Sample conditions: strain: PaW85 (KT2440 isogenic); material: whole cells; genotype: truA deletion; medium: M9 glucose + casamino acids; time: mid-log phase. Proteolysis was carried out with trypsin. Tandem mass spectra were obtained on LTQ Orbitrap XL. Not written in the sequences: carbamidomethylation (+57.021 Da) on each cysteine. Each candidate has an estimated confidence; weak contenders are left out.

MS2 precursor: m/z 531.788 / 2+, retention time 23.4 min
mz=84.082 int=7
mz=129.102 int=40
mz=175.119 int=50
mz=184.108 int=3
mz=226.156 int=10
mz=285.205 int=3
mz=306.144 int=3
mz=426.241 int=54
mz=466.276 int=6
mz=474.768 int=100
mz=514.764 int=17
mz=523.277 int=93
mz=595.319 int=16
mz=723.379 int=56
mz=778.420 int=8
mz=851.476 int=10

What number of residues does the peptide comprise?
8 residues long.

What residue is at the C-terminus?
R, that is, arginine.

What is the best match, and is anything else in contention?
NPKQEYKR
Confidence in the match: 0.99

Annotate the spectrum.
imm K-NH3 84.082, y1 175.119, a2 184.108, internal PK 226.156, y2-H2O 285.205, y6 2+ 426.241, y3 466.276, y7 2+ 474.768, prec-NH3 2+ 523.277, y4 595.319, y5 723.379, y6 851.476

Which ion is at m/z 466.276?
It is y3 at m/z 466.276: the last 3 residues (YKR), charge 1+.